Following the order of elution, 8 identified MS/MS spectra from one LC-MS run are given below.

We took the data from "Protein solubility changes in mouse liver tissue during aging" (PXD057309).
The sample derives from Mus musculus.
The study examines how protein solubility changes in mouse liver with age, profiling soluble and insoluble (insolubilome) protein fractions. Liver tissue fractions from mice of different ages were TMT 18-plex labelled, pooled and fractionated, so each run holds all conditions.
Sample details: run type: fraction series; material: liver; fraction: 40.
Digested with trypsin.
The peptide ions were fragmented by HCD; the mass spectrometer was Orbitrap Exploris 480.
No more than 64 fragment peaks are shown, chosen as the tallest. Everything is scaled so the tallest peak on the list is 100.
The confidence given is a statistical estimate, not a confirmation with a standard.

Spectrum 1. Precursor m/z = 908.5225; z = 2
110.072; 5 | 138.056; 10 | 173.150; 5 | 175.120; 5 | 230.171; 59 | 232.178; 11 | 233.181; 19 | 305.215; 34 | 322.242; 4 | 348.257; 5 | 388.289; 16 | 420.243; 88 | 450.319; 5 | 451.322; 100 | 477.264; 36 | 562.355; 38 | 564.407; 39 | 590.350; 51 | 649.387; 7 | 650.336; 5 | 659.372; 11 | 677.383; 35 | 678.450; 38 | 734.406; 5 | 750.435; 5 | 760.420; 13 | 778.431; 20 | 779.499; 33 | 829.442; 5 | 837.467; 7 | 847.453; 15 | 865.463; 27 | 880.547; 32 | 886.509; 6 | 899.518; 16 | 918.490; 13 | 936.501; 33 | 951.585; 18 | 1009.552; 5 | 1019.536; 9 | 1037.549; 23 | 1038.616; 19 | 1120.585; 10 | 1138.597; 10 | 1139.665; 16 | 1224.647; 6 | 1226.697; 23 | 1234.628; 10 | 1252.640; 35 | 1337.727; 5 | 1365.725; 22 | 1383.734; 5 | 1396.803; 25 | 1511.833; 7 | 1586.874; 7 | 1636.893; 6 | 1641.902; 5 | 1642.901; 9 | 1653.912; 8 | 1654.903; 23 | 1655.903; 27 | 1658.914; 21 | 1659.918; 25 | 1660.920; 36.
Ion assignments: 451.322 y1, 564.407 y2, 678.450 y3, 779.499 y4, 880.547 y5, 951.585 y6, 1038.616 y7, 1139.665 y8, 1226.697 y9, 1396.803 y11, 420.243 b1, 477.264 b2, 590.350 b3, 677.383 b4, 778.431 b5, 865.463 b6, 936.501 b7, 1037.549 b8, 1138.597 b9, 1252.640 b10, 1365.725 b11, 659.372 b4-H2O, 760.420 b5-H2O, 847.453 b6-H2O, 918.490 b7-H2O, 1019.536 b8-H2O, 1120.585 b9-H2O, 1234.628 b10-H2O, 562.355 a3, 649.387 a4, 750.435 a5, 837.467 a6, 1009.552 a8, 1224.647 a10, 1337.727 a11, 899.518 precursor-H2O^2, 305.215 tag ion
Possible sequences: {"(tmtpro)-DGLSTSATTNLK(tmtpro)": "high"}
Modifications: a TMTpro tag on the N-terminus and a TMTpro tag on K12
Formula: C65[13C]14H136N16[15N]4O27
Protein: Apolipoprotein B-100 (Apob, E9Q414)
Measured neutral mass: 1815.030 Da
Order not fixed by the main ion series: none

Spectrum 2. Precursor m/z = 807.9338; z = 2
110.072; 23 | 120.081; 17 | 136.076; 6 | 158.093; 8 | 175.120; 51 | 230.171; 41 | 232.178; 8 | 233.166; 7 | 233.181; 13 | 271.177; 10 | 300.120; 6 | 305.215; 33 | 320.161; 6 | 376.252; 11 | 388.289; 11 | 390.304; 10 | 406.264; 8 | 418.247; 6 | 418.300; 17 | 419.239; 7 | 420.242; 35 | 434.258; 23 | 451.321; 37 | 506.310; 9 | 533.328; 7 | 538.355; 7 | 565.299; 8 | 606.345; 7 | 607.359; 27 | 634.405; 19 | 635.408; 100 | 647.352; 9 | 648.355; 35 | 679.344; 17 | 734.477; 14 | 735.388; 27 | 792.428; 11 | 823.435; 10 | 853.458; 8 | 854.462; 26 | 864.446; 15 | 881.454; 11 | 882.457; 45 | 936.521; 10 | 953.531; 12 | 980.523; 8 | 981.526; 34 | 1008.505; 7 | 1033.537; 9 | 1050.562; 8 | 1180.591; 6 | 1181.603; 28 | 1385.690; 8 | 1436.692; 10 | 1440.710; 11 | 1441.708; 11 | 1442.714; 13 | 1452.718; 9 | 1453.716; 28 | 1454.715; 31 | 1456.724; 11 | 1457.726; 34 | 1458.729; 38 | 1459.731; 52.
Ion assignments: 175.120 y1, 506.310 y4, 607.359 y5, 823.435 y7, 936.521 y8, 1050.562 y9, 1181.603 y10, 434.258 b1, 565.299 b2, 679.344 b3, 792.428 b4, 1008.505 b6, 1180.591 b8, 158.093 y1-NH3, 271.177 y2-NH3, 418.247 y3-NH3, 1033.537 y9-NH3, 406.264 a1, 320.161 int(TAF), 120.081 imm. F, 305.215 tag ion
Possible sequences: {"(tmtpro)-EMNLSETAFIR": "high"}
Modifications: a TMTpro tag on the N-terminus
Formula: C64[13C]7H116N16[15N]2O22S
Protein: Phenazine biosynthesis-like domain-containing protein 1 (Pbld1, Q9DCG6)
Measured neutral mass: 1613.853 Da
Order not fixed by the main ion series: S5-E6, F9-I10
Further peaks fit a co-eluting peptide: (tmtpro)-DIDSFVPSK(tmtpro), 2+, precursor 808.47. Ions: 451.321 y1, 533.328 b2, 538.355 y2, 635.408 y3, 648.355 b3, 734.477 y4, 735.388 b4, 882.457 b5, 981.526 b6

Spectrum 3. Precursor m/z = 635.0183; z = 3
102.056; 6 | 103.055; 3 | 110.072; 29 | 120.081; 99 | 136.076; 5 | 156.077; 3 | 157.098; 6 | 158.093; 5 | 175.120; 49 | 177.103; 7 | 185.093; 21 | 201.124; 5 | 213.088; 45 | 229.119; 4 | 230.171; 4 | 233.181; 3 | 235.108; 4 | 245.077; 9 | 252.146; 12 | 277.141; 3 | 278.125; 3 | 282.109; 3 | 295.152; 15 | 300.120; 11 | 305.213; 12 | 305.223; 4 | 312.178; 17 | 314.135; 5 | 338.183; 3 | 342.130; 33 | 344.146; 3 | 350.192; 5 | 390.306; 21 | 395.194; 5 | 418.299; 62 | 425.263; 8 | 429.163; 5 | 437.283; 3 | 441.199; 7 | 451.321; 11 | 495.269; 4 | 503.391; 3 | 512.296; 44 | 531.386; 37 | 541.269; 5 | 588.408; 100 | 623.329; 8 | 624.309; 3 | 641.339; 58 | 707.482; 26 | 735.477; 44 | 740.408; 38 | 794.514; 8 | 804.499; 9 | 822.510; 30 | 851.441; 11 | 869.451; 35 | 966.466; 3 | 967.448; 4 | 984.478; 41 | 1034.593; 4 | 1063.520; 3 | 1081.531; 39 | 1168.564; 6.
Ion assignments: 175.120 y1, 312.178 y2, 425.263 y3, 512.296 y4, 641.339 y5, 740.408 y6, 869.451 y7, 984.478 y8, 1081.531 y9, 541.269 y9^2, 1168.564 y10, 418.299 b1, 531.386 b2, 588.408 b3, 735.477 b4, 822.510 b5, 1034.593 b7, 158.093 y1-NH3, 295.152 y2-NH3, 495.269 y4-NH3, 623.329 y5-H2O, 624.309 y5-NH3, 851.441 y7-H2O, 966.466 y8-H2O, 967.448 y8-NH3, 1063.520 y9-H2O, 804.499 b5-H2O, 390.306 a1, 503.391 a2, 707.482 a4, 794.514 a5, 157.098 int(SP-CO), 185.093 int(SP), 201.124 int(SI), 213.088 int(PD), 229.119 int(EV), 235.108 int(FS), 245.077 int(DE), 282.109 int(SPD-H2O), 300.120 int(SPD), 338.183 int(SIH), 342.130 int(PDE), 344.146 int(DEV), 429.163 int(SPDE), 441.199 int(PDEV), 102.056 imm. E, 110.072 imm. H, 120.081 imm. F, 305.213 tag ion
Possible sequences: {"(tmtpro)-IIGFSPDEVESIHR": "high"}
Modifications: a TMTpro tag on the N-terminus
Formula: C79[13C]7H136N20[15N]2O26
Protein: Unconventional myosin-Ig (Myo1g, Q5SUA5)
Measured neutral mass: 1902.033 Da
Order not fixed by the main ion series: none

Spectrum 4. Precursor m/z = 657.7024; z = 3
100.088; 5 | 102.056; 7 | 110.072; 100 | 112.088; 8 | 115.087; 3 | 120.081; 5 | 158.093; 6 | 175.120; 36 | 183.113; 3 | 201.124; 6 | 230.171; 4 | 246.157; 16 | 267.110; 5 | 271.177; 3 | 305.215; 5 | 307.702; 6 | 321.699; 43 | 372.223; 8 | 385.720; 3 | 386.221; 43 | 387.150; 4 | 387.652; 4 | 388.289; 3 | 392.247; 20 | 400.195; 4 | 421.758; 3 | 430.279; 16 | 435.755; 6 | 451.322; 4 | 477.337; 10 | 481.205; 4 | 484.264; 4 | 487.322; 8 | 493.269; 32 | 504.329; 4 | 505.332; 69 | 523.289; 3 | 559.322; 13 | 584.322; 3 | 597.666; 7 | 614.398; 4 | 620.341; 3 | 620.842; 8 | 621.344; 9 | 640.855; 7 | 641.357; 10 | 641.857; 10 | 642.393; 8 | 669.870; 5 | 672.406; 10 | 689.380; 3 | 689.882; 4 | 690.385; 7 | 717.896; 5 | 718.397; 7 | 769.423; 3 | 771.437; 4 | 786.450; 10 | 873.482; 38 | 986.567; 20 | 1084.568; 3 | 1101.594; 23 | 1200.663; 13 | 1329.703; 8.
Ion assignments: 175.120 y1, 430.279 y4, 559.322 y5, 672.406 y6, 786.450 y7, 873.482 y8, 986.567 y9, 1101.594 y10, 1200.663 y11, 1329.703 y12, 392.247 b1, 505.332 b2, 642.393 b3, 321.699 b3^2, 771.437 b4, 386.221 b4^2, 435.755 b5^2, 493.269 b6^2, 158.093 y1-NH3, 271.177 y2-NH3, 769.423 y7-NH3, 1084.568 y10-NH3, 487.322 b2-H2O, 484.264 b6-H2O^2, 584.322 b8-H2O^2, 477.337 a2, 614.398 a3, 183.113 int(IS-H2O), 201.124 int(IS), 267.110 int(HE), 481.205 int(HEVD), 102.056 imm. E, 110.072 imm. H, 112.088 imm. R-NH3, 305.215 tag ion
Possible sequences: {"(tmtpro)-SIHEVDISNLEAALR": "high"}
Modifications: a TMTpro tag on the N-terminus
Formula: C79[13C]7H144N22[15N]2O28
Protein: Pleckstrin homology domain-containing family A member 6 (Plekha6, Q7TQG1)
Measured neutral mass: 1970.085 Da
Order not fixed by the main ion series: A12-L14

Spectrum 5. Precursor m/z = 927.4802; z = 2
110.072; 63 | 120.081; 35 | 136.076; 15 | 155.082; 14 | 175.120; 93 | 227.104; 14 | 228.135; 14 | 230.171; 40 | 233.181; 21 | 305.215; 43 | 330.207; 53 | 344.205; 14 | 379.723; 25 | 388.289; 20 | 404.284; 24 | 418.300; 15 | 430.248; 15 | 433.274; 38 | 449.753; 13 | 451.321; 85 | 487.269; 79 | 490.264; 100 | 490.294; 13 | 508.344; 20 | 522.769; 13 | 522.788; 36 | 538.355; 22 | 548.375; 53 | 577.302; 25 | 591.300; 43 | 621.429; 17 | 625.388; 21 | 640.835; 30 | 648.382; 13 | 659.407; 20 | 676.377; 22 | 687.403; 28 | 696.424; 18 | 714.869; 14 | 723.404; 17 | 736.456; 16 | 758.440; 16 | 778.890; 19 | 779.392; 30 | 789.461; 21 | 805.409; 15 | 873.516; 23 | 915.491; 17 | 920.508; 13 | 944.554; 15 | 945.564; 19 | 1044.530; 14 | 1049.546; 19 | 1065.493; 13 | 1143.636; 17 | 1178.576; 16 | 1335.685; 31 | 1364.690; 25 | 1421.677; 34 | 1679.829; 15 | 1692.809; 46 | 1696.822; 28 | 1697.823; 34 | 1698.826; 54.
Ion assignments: 175.120 y1, 490.264 y4, 805.409 y7, 1065.493 y9, 1178.576 y10, 1421.677 y12, 433.274 b1, 490.294 b2, 676.377 b3, 789.461 b4, 920.508 b5, 1049.546 b6, 1364.690 b9, 1679.829 b12, 648.382 a3, 305.215 tag ion
Possible sequences: {"(tmtpro)-QGWLMEVTDSLDR": "high"}
Modifications: a TMTpro tag on the N-terminus
Formula: C74[13C]7H129N19[15N]2O26S
Protein: Urocanate hydratase (Uroc1, Q8VC12)
Measured neutral mass: 1852.946 Da
Order not fixed by the main ion series: V7-D9, S10-D12

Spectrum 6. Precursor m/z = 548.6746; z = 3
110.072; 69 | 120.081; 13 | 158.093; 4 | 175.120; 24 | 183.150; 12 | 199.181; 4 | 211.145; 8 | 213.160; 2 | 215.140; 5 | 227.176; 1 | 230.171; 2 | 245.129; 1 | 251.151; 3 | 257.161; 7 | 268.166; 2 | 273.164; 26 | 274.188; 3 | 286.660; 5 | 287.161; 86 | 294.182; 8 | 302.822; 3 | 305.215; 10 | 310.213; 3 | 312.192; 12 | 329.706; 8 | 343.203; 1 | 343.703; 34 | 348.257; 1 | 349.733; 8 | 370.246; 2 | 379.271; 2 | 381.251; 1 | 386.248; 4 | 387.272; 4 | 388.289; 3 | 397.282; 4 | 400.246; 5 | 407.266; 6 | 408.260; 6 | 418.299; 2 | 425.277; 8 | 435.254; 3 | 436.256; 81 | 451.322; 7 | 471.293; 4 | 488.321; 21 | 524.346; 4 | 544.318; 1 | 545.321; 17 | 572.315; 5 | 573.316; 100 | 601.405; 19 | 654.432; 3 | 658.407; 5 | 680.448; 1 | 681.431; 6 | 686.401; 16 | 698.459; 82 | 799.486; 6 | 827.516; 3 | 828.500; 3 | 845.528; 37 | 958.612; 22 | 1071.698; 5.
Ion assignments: 175.120 y1, 274.188 y2, 387.272 y3, 488.321 y4, 601.405 y5, 698.459 y6, 349.733 y6^2, 845.528 y7, 958.612 y8, 1071.698 y9, 436.256 b1, 573.316 b2, 287.161 b2^2, 686.401 b3, 343.703 b3^2, 799.486 b4, 400.246 b4^2, 158.093 y1-NH3, 257.161 y2-NH3, 370.246 y3-NH3, 471.293 y4-NH3, 680.448 y6-H2O, 681.431 y6-NH3, 827.516 y7-H2O, 828.500 y7-NH3, 408.260 a1, 545.321 a2, 658.407 a3, 183.150 int(PL-CO), 199.181 int(LL-CO), 211.145 int(PL), 213.160 int(LV), 215.140 int(LT), 227.176 int(LL), 245.129 int(FP), 251.151 int(HL), 294.182 int(PLT-H2O), 312.192 int(PLT), 425.277 int(PLTL), 524.346 int(PLTLV), 110.072 imm. H, 120.081 imm. F, 305.215 tag ion
Possible sequences: {"(tmtpro)-MHLLFPLTLVR": "high"}
Modifications: a TMTpro tag on the N-terminus
Formula: C72[13C]7H131N17[15N]2O16S
Protein: Transmembrane protein 59 (Tmem59, Q9QY73)
Measured neutral mass: 1643.002 Da
Order not fixed by the main ion series: none

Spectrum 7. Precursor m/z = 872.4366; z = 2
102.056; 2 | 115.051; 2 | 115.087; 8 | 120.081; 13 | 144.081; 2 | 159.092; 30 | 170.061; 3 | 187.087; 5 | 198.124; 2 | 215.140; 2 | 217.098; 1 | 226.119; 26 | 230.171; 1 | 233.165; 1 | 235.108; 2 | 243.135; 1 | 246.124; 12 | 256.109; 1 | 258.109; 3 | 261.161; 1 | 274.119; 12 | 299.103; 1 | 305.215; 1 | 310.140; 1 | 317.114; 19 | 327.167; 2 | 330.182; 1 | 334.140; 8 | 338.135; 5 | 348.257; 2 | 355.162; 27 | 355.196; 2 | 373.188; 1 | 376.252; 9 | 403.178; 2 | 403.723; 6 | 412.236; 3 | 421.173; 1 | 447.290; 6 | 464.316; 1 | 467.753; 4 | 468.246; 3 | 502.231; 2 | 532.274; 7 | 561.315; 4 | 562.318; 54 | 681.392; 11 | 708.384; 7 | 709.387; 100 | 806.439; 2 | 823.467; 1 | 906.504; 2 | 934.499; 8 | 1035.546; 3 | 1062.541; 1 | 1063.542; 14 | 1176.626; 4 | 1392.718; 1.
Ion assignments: 334.140 y2, 421.173 y3, 376.252 b1, 447.290 b2, 562.318 b3, 709.387 b4, 806.439 b5, 934.499 b6, 1063.542 b7, 1176.626 b8, 1392.718 b10-H2O, 348.257 a1, 681.392 a4, 906.504 a6, 1035.546 a7, 198.124 int(PQ-CO), 215.140 int(EL-CO), 217.098 int(FS-H2O), 226.119 int(PQ), 233.165 int(LF-CO), 235.108 int(FS), 243.135 int(EL), 246.124 int(SW-CO), 256.109 int(SW-H2O), 258.109 int(QE), 261.161 int(LF), 274.119 int(SW), 355.162 int(PQE), 373.188 int(FPQ), 468.246 int(PQEL), 502.231 int(FPQE), 102.056 imm. E, 120.081 imm. F, 159.092 imm. W, 305.215 tag ion
Possible sequences: {"(tmtpro)-AADFPQELFSWE": "high"}
Modifications: a TMTpro tag on the N-terminus
Formula: C76[13C]7H115N15[15N]2O24
Protein: Sulfotransferase 2A8 (Sult2a8, Q8BGL3)
Measured neutral mass: 1742.859 Da
Order not fixed by the main ion series: W11-E12

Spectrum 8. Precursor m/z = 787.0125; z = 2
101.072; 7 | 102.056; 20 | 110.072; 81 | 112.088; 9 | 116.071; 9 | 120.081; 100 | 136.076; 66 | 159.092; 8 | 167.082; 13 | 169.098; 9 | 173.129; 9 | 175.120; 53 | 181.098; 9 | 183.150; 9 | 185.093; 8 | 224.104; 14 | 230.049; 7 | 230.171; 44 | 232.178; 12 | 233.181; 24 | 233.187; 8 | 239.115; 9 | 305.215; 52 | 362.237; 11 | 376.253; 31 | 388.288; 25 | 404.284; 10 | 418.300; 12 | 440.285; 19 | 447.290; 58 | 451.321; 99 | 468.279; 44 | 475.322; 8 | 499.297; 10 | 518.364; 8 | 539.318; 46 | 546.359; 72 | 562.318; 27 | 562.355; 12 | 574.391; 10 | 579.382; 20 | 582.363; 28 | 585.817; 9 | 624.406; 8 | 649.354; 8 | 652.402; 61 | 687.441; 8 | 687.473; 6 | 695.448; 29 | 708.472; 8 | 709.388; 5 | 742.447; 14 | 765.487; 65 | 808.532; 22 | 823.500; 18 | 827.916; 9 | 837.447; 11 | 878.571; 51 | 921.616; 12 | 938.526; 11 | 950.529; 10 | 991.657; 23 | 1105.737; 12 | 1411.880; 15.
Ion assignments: 451.321 y1, 582.363 y2, 695.448 y3, 808.532 y4, 921.616 y5, 1105.737 y7, 468.279 b1, 539.318 b2, 652.402 b3, 765.487 b4, 878.571 b5, 991.657 b6, 440.285 a1, 624.406 a3, 136.076 imm. Y, 305.215 tag ion
Possible sequences: {"(tmtpro)-YALLLLMK(tmtpro)": "high"}
Modifications: a TMTpro tag on the N-terminus and a TMTpro tag on K8
Formula: C63[13C]14H131N11[15N]4O16S
Measured neutral mass: 1572.010 Da
Order not fixed by the main ion series: none